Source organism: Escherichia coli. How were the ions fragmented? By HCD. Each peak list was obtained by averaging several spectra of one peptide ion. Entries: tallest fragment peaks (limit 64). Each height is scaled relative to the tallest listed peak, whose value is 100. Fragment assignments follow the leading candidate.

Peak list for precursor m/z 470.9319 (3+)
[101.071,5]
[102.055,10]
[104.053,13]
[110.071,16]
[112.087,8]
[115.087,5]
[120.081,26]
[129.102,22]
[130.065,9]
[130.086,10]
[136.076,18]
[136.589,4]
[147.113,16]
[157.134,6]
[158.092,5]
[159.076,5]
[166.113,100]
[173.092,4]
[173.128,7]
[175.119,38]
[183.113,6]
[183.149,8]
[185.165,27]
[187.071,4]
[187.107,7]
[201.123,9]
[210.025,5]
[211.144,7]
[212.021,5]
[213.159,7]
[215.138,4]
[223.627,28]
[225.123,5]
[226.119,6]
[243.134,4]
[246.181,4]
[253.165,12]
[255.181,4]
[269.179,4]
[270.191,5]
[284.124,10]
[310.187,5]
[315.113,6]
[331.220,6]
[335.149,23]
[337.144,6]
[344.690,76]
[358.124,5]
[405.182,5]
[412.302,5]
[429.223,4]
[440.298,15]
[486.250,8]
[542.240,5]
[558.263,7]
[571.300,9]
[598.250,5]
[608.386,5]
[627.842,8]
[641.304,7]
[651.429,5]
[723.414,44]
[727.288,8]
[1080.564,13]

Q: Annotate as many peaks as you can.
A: 175.12 (y1), 331.22 (y2), 166.11 (y2 2+), 223.63 (y3 2+), 344.69 (y5 2+), 486.25 (y8 2+), 571.30 (y10 2+), 270.19 (b2), 440.30 (b4), 269.18 (b5 2+), 608.39 (b6), 723.41 (b7), 1080.56 (b10), 158.09 (y1-NH3), 429.22 (y3-NH3), 558.26 (y4-NH3), 253.17 (b2-NH3), 310.19 (b3-NH3), 412.30 (a4), 159.08 (internal-AD-CO), 183.15 (internal-IP-CO), 187.07 (internal-AD), 211.14 (internal-IP), 215.14 (internal-LE-CO), 225.12 (internal-LE-H2O), 243.13 (internal-LE), 284.12 (internal-PAD), 102.06 (imm E), 112.09 (imm R-NH3)

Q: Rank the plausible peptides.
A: IRGIPADLEDRR
Reliability: almost certain
Not ruled out: none in contention

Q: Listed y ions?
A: y1, y2, y3, y5, y8 and y10.

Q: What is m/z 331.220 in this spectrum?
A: m/z 331.220 is y2: the last 2 residues (RR), charge 1+.

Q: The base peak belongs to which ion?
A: Ion: y2 2+. m/z: 166.113. Corresponds to the last 2 residues (RR), charge 2+.

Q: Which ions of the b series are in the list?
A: b2, b4, b5, b6, b7 and b10.